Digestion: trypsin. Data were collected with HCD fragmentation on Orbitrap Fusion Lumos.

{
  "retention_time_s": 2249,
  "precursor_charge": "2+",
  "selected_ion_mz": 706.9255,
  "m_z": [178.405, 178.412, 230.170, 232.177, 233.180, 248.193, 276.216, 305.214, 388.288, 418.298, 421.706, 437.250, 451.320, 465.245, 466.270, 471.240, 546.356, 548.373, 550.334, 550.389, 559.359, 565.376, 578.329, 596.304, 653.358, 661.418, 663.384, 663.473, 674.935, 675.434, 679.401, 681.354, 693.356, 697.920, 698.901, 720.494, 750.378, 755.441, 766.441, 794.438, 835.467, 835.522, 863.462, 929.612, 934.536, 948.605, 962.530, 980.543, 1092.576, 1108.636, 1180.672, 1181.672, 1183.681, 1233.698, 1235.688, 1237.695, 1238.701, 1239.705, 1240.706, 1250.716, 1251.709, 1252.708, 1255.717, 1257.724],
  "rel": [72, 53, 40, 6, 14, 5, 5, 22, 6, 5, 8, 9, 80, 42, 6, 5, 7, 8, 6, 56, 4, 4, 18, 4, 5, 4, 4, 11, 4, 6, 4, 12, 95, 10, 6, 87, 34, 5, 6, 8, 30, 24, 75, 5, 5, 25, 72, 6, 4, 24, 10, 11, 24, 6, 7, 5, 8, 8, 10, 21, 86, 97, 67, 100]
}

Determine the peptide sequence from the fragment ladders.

Precursor (2+) at m/z 706.9255: neutral mass 1411.836 Da.

y-ion series, C-terminus onward, starting at 19.018 (water plus a proton):
y1 451.320: +432.302 = K(+304.21)
y2 550.389: +99.069 = V
y3 663.473: +113.084 = L/I
y4 720.494: +57.021 = G
y5 835.522: +115.028 = D
y6 948.605: +113.083 = L/I
Taking the last y ion from MH+ leaves 464.24 = C(+57.02) with the terminal +304.21

From the N-terminus, the b series, with one proton (1.007) as its origin:
b1 465.245: +464.238 = C(+57.02) with the terminal +304.21
b2 578.329: +113.084 = L/I
b3 693.356: +115.027 = D
b4 750.378: +57.022 = G
b5 863.462: +113.084 = L/I
b6 962.530: +99.068 = V
Going from the last b ion to the whole peptide (MH+ minus water): 432.30 = K(+304.21)

Answer: the peptide is (+304.21)-C(+57.02)LDGIVK(+304.21), with calculated mass 1411.835 Da. Note that the steps do not separate L from I.

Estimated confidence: very strong
Marked peaks: intact tag = 305.21, a_1 = 437.25, y_1 = 451.32, b_1 = 465.25, a_2 = 550.33, y_2 = 550.39, b_2 = 578.33, y_3 = 663.47, b_3 = 693.36, p-H2O^2+ = 697.92, y_4 = 720.49, b_4 = 750.38, a_5 = 835.47, y_5 = 835.52, b_5 = 863.46, a_6 = 934.54, y_6 = 948.61, b_6 = 962.53